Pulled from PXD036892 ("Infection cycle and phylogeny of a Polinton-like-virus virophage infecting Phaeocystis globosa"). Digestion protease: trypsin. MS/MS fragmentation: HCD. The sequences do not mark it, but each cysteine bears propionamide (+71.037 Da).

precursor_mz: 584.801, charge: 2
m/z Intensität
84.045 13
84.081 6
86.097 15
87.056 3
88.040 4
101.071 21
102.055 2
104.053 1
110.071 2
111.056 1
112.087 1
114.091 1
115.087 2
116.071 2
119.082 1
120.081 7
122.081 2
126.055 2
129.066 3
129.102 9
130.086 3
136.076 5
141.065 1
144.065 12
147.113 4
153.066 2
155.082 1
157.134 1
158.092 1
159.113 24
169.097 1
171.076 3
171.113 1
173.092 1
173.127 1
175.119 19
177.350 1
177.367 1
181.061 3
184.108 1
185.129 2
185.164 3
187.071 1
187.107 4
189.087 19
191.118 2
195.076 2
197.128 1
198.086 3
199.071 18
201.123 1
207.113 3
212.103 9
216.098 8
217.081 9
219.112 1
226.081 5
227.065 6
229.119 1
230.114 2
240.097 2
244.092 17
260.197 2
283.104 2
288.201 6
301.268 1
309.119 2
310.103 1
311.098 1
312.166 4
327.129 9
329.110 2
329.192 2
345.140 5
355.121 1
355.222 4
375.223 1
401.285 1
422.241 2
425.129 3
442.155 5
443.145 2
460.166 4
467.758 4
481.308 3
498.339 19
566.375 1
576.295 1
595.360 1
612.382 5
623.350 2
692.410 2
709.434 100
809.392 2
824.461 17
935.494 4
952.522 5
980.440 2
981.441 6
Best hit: DTQDPNPLIR
Estimated probability: 0.99
Other candidates: none in contention
Explained intensity: 67% | From protein: Clathrin/coatomer adaptor adaptin-like N-terminal domain-containing protein (PANT1444_LOCUS19258, A0A7S0NE38) | Location: 128-137 | Neutral mass: 1167.587 Da | Order not shown by the fragments: D1-T2
Fragment assignments: 84.045 immonium Q-NH3 | 86.097 immonium L/I | 87.056 immonium N | 88.040 a(1) | 101.071 immonium Q | 112.087 immonium R-NH3 | 158.092 y(1)-NH3 | 175.119 y(1) | 184.108 PN-CO internal | 189.087 a(2) | 199.071 b(2)-H2O | 212.103 PN internal | 216.098 QD-CO internal | 217.081 b(2) | 230.114 TQ internal | 244.092 QD internal | 288.201 y(2) | 327.129 b(3)-H2O | 345.140 b(3) | 355.222 y(6)²⁺ | 401.285 y(3) | 422.241 PNPL internal | 442.155 b(4)-H2O | 460.166 b(4) | 467.758 y(8)-H2O²⁺ | 481.308 y(4)-NH3 | 498.339 y(4) | 595.360 y(5)-NH3 | 612.382 y(5) | 692.410 y(6)-NH3 | 709.434 y(6) | 824.461 y(7) | 935.494 y(8)-NH3 | 952.522 y(8)